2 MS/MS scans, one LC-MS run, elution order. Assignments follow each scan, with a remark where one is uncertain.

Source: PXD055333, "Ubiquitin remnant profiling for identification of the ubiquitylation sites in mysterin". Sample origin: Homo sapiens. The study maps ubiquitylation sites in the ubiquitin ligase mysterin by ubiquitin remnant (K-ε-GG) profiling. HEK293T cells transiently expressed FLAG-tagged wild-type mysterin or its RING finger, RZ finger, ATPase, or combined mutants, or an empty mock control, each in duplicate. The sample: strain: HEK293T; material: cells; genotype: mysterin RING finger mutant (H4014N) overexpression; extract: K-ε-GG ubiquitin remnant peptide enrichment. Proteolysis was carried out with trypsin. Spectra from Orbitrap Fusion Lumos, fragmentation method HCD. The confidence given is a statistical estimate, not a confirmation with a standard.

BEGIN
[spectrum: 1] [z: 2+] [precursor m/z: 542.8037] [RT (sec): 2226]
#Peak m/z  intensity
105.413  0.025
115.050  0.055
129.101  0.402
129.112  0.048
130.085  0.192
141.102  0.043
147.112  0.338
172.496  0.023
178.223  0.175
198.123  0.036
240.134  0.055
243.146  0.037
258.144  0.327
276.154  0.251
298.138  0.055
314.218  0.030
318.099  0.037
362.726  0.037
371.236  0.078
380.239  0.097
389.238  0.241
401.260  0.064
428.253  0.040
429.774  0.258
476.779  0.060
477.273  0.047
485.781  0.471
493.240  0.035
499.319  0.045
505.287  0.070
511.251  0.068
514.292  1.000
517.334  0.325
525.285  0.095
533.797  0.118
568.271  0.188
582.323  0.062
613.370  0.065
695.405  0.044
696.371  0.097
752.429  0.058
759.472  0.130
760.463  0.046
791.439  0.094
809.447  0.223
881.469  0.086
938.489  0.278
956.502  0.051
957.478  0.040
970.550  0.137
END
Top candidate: STHEKILEK
Chance of being right: 45%
Lower-ranked matches: STHEIKLEK (confidence 5%); another sequence or form (confidence 50%)
These differ by one swap of neighbours.
Peak annotations for the first candidate: 147.112 = y1 +K, 276.154 = y2 +E, 389.238 = y3 +L, 759.472 = y6 +EKI, 380.239 = y6++, 696.371 = b6, 809.447 = b7 +L, 938.489 = b8 +E, 129.101 = y1-H2O, 130.085 = y1-NH3, 258.144 = y2-H2O, 371.236 = y3-H2O, 791.439 = b7-H2O, 533.797 = precursor-H2O++

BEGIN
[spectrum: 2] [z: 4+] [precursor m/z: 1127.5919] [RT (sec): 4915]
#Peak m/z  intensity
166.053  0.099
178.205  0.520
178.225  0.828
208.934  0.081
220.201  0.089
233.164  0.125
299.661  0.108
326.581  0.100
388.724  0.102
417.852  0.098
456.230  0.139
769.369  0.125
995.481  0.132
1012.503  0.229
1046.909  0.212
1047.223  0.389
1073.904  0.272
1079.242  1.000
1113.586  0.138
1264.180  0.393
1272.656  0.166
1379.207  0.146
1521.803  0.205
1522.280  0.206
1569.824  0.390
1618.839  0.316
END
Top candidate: none found